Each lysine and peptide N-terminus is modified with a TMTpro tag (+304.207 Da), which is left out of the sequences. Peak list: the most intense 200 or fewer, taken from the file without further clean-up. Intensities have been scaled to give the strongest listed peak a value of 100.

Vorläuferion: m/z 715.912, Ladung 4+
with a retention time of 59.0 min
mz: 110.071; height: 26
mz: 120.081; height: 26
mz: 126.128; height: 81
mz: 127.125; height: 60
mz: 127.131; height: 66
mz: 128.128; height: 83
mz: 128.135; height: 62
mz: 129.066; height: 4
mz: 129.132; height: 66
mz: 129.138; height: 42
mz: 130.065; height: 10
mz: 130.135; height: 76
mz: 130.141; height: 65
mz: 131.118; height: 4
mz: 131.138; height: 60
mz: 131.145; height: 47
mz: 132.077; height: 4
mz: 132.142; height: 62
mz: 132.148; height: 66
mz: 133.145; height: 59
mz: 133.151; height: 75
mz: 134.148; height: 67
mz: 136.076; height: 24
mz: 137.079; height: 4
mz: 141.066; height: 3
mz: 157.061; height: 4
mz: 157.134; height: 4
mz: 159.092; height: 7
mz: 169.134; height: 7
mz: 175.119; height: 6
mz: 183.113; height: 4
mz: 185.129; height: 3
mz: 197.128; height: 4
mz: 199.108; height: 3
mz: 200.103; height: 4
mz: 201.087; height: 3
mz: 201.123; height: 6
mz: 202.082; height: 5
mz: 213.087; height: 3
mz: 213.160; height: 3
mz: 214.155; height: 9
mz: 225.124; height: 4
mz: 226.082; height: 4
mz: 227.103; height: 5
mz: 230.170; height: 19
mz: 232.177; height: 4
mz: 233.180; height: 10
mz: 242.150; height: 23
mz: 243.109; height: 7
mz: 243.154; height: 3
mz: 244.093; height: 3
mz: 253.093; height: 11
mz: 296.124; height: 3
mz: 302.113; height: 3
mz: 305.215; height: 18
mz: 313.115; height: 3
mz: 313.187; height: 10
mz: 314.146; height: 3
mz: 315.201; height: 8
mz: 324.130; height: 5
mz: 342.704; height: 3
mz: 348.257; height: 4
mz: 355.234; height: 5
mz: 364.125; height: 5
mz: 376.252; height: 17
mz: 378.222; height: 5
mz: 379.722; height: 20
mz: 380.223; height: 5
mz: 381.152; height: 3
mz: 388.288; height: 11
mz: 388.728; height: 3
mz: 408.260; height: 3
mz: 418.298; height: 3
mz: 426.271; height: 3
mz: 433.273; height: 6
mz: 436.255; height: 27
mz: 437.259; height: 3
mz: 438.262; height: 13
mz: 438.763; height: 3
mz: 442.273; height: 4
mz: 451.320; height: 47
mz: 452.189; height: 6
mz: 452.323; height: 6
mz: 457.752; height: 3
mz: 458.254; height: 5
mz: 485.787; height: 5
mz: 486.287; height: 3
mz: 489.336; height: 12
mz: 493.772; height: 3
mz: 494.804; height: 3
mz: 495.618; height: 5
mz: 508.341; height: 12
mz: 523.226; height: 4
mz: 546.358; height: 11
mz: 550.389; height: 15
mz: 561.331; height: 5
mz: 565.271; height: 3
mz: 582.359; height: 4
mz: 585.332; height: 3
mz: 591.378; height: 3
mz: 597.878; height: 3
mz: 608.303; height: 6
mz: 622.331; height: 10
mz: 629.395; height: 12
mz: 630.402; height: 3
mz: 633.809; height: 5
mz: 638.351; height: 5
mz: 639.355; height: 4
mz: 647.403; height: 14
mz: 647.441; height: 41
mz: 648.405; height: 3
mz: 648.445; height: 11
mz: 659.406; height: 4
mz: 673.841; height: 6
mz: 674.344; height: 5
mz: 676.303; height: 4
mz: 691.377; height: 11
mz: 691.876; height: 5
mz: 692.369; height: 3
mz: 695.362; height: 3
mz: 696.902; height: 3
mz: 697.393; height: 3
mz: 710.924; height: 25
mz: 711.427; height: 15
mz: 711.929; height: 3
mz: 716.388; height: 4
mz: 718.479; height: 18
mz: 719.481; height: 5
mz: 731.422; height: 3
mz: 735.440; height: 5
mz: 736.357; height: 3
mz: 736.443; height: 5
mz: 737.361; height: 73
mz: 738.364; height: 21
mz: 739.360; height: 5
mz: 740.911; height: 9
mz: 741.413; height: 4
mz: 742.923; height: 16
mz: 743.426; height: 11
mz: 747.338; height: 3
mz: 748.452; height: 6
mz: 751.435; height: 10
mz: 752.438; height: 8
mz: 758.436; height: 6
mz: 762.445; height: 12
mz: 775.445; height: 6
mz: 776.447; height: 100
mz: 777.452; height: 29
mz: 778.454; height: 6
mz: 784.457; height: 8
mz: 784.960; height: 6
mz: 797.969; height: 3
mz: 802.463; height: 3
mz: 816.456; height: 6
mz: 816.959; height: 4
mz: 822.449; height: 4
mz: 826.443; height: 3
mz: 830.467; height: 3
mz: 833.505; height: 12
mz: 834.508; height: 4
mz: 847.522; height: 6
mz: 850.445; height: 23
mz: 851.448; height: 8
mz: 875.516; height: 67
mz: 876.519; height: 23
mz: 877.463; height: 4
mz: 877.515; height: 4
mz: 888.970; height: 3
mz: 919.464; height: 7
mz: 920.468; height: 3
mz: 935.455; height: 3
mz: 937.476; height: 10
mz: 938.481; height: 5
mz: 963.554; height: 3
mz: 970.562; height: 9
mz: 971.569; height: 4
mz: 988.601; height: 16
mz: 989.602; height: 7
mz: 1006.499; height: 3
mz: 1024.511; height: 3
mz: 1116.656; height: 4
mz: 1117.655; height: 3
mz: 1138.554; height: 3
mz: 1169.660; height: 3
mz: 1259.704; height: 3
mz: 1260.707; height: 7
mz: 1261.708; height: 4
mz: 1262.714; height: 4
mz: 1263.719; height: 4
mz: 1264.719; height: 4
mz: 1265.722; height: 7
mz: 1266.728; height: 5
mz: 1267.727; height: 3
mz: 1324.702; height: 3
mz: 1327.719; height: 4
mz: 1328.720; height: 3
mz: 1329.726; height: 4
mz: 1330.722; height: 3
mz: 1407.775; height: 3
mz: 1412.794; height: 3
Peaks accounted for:
451.320 y1
508.341 y2
826.443 y5
742.923 y8++
495.618 y8+++
816.456 y9++
376.252 b1
489.336 b2
546.358 b3
647.403 b4
776.447 b5
875.516 b6
988.601 b7
1116.656 b8
591.378 y3-CH4SO
638.351 y3-NH3
762.445 y5-CH4SO
710.924 y8-CH4SO++
784.457 y9-CH4SO++
629.395 b4-H2O
758.436 b5-H2O
348.257 a1
748.452 a5
847.522 a6
355.234 int. IQL
659.406 int. PEK
830.467 int. PEKGN
120.081 F immonium
305.215 cleaved tag
126.128 tag reporter
127.125 tag reporter
127.131 tag reporter
128.128 tag reporter
128.135 tag reporter
129.132 tag reporter
129.138 tag reporter
130.135 tag reporter
130.141 tag reporter
131.138 tag reporter
131.145 tag reporter
132.142 tag reporter
132.148 tag reporter
133.145 tag reporter
133.151 tag reporter
134.148 tag reporter
452.323 y1 iso1
630.402 b4-H2O iso1
639.355 y3-NH3 iso1
648.405 b4 iso1
711.427 y8-CH4SO++ iso1
711.929 y8-CH4SO++ iso2
743.426 y8++ iso1
777.452 b5 iso1
778.454 b5 iso2
784.960 y9-CH4SO++ iso1
816.959 y9++ iso1
876.519 b6 iso1
877.515 b6 iso2
989.602 b7 iso1
1117.655 b8 iso1
Putative peptide: ALGTEVIQLFPEKGNM[Oxidation]GK (confidence 0.99)
Modifications: oxidation on M16
Explained intensity: 63%
Bonds covered: 13 of 17
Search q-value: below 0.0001
Source protein: Apoptosis-inducing factor 1, mitochondrial (AIFM1, O95831)
Residues: 325-342
Order not fixed by the main ion series: P11-K13, G14-M16

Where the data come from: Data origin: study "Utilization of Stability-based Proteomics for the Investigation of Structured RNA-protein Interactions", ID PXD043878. The biological material was derived from Homo sapiens. Recorded for this sample: strain: LNCaP; material: nuclear lysate. Protease for the digest: trypsin. The measurements used Orbitrap Exploris 480 as the mass spectrometer and HCD for fragmentation.